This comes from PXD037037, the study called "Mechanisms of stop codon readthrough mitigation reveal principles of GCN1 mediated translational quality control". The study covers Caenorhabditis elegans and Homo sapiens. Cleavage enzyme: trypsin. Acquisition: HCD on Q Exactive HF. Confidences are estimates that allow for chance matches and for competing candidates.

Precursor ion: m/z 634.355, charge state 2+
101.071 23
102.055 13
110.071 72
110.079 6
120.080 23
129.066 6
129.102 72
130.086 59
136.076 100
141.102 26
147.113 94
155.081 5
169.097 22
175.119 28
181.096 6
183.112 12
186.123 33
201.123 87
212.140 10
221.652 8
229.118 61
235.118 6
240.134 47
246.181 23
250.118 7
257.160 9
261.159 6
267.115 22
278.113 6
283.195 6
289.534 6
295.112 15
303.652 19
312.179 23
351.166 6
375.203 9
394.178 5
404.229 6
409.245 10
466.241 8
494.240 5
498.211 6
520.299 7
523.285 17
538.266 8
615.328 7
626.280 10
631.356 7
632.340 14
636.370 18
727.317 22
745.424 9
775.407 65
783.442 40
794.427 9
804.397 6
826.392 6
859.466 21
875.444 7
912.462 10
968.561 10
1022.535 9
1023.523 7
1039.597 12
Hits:
  VEAK(+57.02)FINYVK (0.90)
Modifications: carbamidomethylation on K4; Elemental formula: C60H94N14O16; Calculated monoisotopic mass: 1266.6972 Da; Backbone bonds with an ion: 8 of 9; Organism: Homo sapiens
Labelled peaks:
- 147.113: y1
- 246.181: y2
- 409.245: y3
- 523.285: y4
- 636.370: y5
- 783.442: y6
- 968.561: y7
- 1039.597: y8
- 520.299: y8++
- 229.118: b2
- 632.340: b5
- 745.424: b6
- 859.466: b7
- 1022.535: b8
- 129.102: y1-H2O
- 130.086: y1-NH3
- 201.123: a2
- 250.118: NY-CO internal
- 257.160: AK(+57.02) internal
- 261.159: FI internal
- 278.113: NY internal
- 375.203: FIN internal
- 404.229: AK(+57.02)F internal
- 538.266: FINY internal
- 102.055: imm. E
- 120.080: imm. F
- 136.076: imm. Y